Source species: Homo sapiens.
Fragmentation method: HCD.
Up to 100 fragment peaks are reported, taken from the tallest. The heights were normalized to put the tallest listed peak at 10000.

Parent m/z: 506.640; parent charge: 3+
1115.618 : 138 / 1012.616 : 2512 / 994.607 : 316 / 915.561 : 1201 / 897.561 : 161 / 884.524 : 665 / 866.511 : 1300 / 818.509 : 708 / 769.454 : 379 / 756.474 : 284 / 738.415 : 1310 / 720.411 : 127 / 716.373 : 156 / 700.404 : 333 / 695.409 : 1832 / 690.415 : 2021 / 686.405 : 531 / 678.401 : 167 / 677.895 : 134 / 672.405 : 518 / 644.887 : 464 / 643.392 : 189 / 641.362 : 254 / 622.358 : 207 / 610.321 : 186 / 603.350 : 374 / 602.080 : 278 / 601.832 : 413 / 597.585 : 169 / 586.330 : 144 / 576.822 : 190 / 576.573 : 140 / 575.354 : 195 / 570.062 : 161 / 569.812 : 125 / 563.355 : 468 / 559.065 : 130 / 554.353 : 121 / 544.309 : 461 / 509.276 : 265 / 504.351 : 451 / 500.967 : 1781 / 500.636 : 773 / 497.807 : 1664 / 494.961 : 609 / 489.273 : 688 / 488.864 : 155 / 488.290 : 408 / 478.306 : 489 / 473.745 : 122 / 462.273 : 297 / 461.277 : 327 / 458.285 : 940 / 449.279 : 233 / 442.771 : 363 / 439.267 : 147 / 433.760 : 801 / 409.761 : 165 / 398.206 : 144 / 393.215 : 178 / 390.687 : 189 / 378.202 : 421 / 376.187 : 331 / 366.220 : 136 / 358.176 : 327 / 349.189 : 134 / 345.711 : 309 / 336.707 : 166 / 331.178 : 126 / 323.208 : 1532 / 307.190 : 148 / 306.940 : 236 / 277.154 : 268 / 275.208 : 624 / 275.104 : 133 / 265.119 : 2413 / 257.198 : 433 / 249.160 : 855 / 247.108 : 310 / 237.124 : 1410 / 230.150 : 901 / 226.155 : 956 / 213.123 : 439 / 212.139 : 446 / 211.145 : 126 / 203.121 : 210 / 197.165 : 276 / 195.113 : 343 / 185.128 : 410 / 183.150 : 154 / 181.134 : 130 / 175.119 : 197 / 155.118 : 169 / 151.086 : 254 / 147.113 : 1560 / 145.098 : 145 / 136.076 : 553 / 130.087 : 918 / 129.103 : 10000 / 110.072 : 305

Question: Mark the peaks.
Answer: y1-H2O at 129.10 | y1-NH3 at 130.09 | Y immonium at 136.08 | y1 at 147.11 | internal IP-CO at 183.15 | internal PP at 195.11 | internal IP at 211.15 | b2-H2O at 212.14 | b2-NH3 at 213.12 | internal PK at 226.16 | b2 at 230.15 | internal TY-CO at 237.12 | internal TY-H2O at 247.11 | internal YI-CO at 249.16 | y2-H2O at 257.20 | internal TY at 265.12 | y2 at 275.21 | internal YI at 277.15 | internal PPK at 323.21 | y6-H2O(2+) at 336.71 | y6(2+) at 345.71 | b3-NH3 at 376.19 | internal TYI at 378.20 | b3 at 393.22 | y7(2+) at 409.76 | y8-H2O(2+) at 449.28 | y8(2+) at 458.29 | b4-H2O at 488.29 | b4-NH3 at 489.27 | y9-H2O(2+) at 497.81 | precursor-H2O(3+) at 500.64 | precursor-NH3(3+) at 500.97 | y4 at 504.35 | internal PPKGE at 509.28 | y10-H2O(2+) at 554.35 | y10(2+) at 563.36 | a5 at 575.35 | b5-NH3 at 586.33 | b5 at 603.35 | internal PPKGET at 610.32 | b11(2+) at 622.36 | internal PKGETK at 641.36 | y11(2+) at 644.89 | y6-H2O at 672.41 | b12-NH3(2+) at 677.90 | b12-NH3(2+)+i at 678.40 | b12(2+) at 686.41 | y6 at 690.42 | y12(2+) at 695.41 | b6 at 700.40 | y7 at 818.51 | y8-H2O at 897.56 | y8 at 915.56 | y9-H2O at 994.61 | y9 at 1012.62 | b10 at 1115.62

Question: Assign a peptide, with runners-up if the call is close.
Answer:
1. KTYIPPKGETKKK (confidence 99%)

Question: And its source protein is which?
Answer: High mobility group protein B1 (HMGB1, P09429), residues 76 to 88; number of other genes with the same peptide: 1.